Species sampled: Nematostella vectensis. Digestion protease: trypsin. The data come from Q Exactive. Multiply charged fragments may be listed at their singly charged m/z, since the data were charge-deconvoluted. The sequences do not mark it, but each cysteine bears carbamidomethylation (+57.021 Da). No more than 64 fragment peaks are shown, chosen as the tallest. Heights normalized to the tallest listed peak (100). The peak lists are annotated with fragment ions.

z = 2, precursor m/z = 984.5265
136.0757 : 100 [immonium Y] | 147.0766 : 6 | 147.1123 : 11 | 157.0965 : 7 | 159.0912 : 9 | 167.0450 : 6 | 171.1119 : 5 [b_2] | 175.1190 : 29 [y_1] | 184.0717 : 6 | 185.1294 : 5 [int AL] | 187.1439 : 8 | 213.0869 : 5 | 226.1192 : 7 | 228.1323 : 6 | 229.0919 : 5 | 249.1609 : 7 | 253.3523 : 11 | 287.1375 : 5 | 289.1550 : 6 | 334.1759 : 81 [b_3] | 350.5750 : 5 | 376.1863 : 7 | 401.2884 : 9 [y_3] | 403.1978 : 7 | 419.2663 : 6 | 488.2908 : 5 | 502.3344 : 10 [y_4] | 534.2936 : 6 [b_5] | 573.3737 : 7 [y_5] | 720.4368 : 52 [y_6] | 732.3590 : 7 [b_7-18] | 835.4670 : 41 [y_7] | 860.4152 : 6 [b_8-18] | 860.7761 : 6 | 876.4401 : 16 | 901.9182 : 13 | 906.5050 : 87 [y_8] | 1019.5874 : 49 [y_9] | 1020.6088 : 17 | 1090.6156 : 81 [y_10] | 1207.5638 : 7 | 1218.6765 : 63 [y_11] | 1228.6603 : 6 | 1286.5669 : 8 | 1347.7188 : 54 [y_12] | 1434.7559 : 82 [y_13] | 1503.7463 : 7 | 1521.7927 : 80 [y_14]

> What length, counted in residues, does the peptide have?
Residue count: 18.

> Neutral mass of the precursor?
Applying (m/z − 1.00728) × 2 yields 1967.038 Da.

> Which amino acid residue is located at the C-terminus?
Arginine, i.e. R.

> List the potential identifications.
LGYLSSEQALADFATLIR, near certain, 99%

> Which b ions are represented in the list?
b2, b3 and b5.

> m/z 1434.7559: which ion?
Peak at m/z 1434.7559, assigned y_13: the last 13 residues (SEQALADFATLIR), charge 1+.

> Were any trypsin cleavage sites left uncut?
Count: 0.

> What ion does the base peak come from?
m/z 136.0757 is due to immonium Y, that is, the immonium ion of tyrosine.